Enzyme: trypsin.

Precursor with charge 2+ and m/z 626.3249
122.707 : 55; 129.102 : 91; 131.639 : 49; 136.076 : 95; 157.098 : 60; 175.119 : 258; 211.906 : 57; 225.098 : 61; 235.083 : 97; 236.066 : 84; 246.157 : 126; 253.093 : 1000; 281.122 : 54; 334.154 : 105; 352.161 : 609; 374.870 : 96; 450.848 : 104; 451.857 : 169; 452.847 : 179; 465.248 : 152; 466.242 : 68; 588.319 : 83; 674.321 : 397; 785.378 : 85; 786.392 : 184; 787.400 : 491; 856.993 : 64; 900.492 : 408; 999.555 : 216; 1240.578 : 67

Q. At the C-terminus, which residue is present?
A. That is arginine (R).

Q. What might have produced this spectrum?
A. DHVILGGGQEAR
Probability: 0.99
Also possible: none found

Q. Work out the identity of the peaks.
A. b2 = 253.093; b3 = 352.161; y8 = 787.400; y9 = 900.492; y7 = 674.321; y1 = 175.119; y10 = 999.555; b4 = 465.248; y2 = 246.157; b3-H2O = 334.154; b2-H2O = 235.083; a2 = 225.098

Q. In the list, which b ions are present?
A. b2, b3 and b4.

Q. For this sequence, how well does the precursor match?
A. Referenced to the computed m/z of 626.3257, the error is -1.2 ppm.

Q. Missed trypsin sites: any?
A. It has none.